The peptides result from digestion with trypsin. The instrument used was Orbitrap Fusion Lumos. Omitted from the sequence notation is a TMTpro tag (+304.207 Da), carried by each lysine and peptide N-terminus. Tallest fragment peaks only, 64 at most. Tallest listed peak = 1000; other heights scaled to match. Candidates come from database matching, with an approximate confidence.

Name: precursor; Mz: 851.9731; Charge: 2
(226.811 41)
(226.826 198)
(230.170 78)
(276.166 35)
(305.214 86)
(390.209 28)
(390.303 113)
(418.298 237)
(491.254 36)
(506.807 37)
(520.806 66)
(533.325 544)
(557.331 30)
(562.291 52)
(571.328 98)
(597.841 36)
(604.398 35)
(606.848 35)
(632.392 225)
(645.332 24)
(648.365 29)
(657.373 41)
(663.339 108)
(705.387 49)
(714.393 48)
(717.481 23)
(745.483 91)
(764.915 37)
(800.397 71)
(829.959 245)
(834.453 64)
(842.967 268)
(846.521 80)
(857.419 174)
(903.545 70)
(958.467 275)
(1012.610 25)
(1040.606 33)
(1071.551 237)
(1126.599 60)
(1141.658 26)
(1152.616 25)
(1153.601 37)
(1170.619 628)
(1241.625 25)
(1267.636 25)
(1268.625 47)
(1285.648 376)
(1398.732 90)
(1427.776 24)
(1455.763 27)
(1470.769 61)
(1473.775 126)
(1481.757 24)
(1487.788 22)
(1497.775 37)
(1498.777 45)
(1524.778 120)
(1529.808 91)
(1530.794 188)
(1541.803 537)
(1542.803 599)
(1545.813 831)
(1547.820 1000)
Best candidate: LDVLTGHTATNTR 0.99
Chemical formula: C66[13C]7H124N20[15N]2O24
Monoisotopic mass: 1701.9334 Da
Precursor mass error: -1.1 ppm
Matched intensity: 50%
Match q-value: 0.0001
Precursor neutral mass: 1701.932 Da
Order not shown by the fragments: none
Annotation:
* 276.166 = y2
* 390.209 = y3
* 491.254 = y4
* 562.291 = y5
* 663.339 = y6
* 800.397 = y7
* 857.419 = y8
* 958.467 = y9
* 1071.551 = y10
* 1170.619 = y11
* 1285.648 = y12
* 418.298 = b1
* 533.325 = b2
* 632.392 = b3
* 745.483 = b4
* 846.521 = b5
* 903.545 = b6
* 1040.606 = b7
* 520.806 = b7^2
* 1141.658 = b8
* 571.328 = b8^2
* 606.848 = b9^2
* 657.373 = b10^2
* 1427.776 = b11
* 714.393 = b11^2
* 764.915 = b12^2
* 645.332 = y6-H2O
* 1152.616 = y11-H2O
* 1153.601 = y11-NH3
* 1267.636 = y12-H2O
* 1268.625 = y12-NH3
* 597.841 = b9-H2O^2
* 648.365 = b10-H2O^2
* 705.387 = b11-H2O^2
* 390.303 = a1
* 604.398 = a3
* 717.481 = a4
* 1012.610 = a7
* 842.967 = p-H2O^2
* 305.214 = intact tag